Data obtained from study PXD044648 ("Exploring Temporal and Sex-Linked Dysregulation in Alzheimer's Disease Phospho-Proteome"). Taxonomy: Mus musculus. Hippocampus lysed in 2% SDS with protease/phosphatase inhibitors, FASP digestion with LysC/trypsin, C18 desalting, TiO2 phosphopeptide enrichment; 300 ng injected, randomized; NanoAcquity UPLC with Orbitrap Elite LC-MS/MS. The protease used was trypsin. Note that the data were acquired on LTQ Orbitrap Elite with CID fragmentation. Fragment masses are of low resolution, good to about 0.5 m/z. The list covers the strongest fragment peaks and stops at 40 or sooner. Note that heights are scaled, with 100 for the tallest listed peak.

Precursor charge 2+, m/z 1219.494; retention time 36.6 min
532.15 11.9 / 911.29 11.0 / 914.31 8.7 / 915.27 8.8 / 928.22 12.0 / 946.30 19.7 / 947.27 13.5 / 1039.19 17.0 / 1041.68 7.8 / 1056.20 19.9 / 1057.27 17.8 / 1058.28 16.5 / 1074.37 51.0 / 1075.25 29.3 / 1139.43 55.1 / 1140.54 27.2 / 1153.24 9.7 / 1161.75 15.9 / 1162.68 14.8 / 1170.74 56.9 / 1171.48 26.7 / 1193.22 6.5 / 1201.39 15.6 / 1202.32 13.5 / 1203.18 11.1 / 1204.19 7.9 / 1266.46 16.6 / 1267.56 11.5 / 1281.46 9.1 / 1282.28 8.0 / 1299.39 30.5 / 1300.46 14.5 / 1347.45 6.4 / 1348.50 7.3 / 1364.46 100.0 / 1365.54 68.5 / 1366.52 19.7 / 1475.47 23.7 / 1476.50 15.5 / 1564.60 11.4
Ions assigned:
m/z 532.15: y5
m/z 914.31: y8
m/z 928.22: b10-H2O
m/z 946.30: b10
m/z 947.27: b10 M+1
m/z 1041.68: y10-H3PO4
m/z 1074.37: b11
m/z 1075.25: b11 M+1
m/z 1139.43: y10
m/z 1140.54: y10 M+1
m/z 1170.74: p-H3PO4 2+
m/z 1171.48: b12
m/z 1266.46: y12-H3PO4
m/z 1281.46: b13-H2O
m/z 1282.28: b13-H2O M+1
m/z 1299.39: b13
m/z 1300.46: b13 M+1
m/z 1347.45: y12-NH3
m/z 1364.46: y12
m/z 1365.54: y12 M+1
Possible identities:
1. DGGGENTDEAQPQPQSQS(+79.97)PSSNK	70%
2. DGGGENTDEAQPQPQS(+79.97)QSPSSNK	10%
The site of the modification is ambiguous.
Protein match: Serine/threonine-protein phosphatase 2A 56 kDa regulatory subunit (Ppp2r5d, Q7TNL5) | Taxon: Mus musculus